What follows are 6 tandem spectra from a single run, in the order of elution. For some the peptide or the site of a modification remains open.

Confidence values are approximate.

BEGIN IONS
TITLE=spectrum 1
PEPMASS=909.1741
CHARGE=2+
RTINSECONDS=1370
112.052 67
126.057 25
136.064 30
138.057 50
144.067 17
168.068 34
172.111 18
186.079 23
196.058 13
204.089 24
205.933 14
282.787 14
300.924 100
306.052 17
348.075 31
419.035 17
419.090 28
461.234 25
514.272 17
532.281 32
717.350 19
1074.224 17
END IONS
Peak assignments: no ion series assigned
Assignment: no confident match

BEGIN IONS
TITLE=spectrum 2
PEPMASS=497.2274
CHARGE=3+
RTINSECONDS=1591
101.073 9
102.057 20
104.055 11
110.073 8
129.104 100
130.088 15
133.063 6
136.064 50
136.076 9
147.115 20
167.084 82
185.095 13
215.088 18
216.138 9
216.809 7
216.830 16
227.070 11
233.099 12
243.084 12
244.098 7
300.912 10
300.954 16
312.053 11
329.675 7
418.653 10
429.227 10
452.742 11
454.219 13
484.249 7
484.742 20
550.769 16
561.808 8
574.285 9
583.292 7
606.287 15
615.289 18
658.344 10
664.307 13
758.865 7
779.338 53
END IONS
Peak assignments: Q immonium at 101.07, a1 at 102.06, M immonium at 104.06, H immonium at 110.07, y1-H2O at 129.10, y1-NH3 at 130.09, y1 at 147.12, a2 at 233.10, b2-H2O at 243.08, y5²⁺ at 329.68, y7²⁺ at 429.23, y8-NH3²⁺ at 484.74, y9²⁺ at 550.77, y10-CH4SO²⁺ at 583.29, y10-H2O²⁺ at 606.29, y10²⁺ at 615.29, y5 at 658.34
Assignment: EMEDQAQHM[Oxidation]LNK
Estimated confidence: 0.90

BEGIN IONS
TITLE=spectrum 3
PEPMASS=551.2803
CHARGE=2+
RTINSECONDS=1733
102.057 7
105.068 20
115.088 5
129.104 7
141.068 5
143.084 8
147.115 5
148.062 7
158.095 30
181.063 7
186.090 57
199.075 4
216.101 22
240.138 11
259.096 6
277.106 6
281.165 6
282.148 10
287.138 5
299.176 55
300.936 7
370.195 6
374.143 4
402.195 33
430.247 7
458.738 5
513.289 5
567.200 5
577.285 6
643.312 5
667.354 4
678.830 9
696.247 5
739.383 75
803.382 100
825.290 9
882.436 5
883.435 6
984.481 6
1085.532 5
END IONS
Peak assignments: E immonium at 102.06, a2 at 158.10, b2 at 186.09, b3-H2O at 281.17, b3-NH3 at 282.15, b3 at 299.18, y7-CH4SO²⁺ at 370.20, internal PEM[Oxidation] at 374.14, y7²⁺ at 402.20, y4 at 430.25, y8²⁺ at 458.74, y5 at 577.29, y7-CH4SO at 739.38, y7 at 803.38
Assignment: NAIPEM[Oxidation]PASR
Estimated confidence: 0.90

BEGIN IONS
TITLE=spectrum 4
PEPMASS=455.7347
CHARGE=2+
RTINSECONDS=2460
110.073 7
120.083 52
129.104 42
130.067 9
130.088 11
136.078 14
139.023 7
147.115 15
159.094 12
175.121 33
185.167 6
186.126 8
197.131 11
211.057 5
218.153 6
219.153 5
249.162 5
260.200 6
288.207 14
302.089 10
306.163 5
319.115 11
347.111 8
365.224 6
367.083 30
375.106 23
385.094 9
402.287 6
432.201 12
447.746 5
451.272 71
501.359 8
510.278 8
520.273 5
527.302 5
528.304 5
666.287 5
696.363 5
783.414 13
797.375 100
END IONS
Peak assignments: no ion series assigned
Assignment: unidentified

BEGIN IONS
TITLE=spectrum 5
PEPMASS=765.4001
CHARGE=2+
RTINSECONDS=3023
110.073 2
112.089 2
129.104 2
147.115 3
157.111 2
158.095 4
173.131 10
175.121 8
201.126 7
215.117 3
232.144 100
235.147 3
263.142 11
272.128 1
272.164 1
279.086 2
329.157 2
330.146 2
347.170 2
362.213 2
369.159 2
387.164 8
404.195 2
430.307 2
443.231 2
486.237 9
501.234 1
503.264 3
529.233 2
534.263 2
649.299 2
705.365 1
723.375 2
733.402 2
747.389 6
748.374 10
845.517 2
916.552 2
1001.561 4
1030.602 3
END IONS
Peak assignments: H immonium at 110.07, y1-H2O at 129.10, y1 at 147.12, b2 at 279.09, a4 at 501.23, b4 at 529.23, y9 at 1001.56
Assignment: M[Oxidation]MLHPSIDSLLEK
Estimated confidence: 0.60
Could also be: MM[Oxidation]LHPSIDSLLEK (confidence 0.25)
The doubt is over which residue is modified.

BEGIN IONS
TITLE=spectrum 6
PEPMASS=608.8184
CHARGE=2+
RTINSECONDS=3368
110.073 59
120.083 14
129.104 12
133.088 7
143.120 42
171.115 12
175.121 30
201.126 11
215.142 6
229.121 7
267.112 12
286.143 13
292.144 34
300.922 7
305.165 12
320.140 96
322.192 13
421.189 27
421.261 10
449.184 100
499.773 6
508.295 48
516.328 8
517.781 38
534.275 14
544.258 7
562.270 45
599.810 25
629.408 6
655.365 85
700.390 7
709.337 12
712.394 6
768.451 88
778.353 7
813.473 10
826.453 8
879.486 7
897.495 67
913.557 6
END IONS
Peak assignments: H immonium at 110.07, F immonium at 120.08, y1 at 175.12, internal HE at 267.11, a3 at 292.14, y2-NH3 at 305.17, b3 at 320.14, y2 at 322.19, a4 at 421.19, y3 at 421.26, b4 at 449.18, y4 at 508.30, y8²⁺ at 517.78, a5 at 534.28, b5-H2O at 544.26, b5 at 562.27, precursor-H2O²⁺ at 599.81, y5 at 655.37, b6 at 709.34, y6 at 768.45, y7-H2O at 879.49, y7 at 897.50
Assignment: [Gln->pyro-Glu]-QAHELFSVFR
Estimated confidence: 0.99

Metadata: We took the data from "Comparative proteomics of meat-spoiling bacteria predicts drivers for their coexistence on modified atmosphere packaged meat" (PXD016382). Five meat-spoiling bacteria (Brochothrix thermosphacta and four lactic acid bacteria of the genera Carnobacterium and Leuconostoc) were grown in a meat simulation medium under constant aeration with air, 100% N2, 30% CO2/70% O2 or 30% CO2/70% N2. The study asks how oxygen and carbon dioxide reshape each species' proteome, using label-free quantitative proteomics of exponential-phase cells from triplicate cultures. Conditions of this sample: material: bacterial cells; medium: meat simulation medium; time: exponential growth phase. Digest: trypsin. Setup: Q Exactive HF-X, HCD.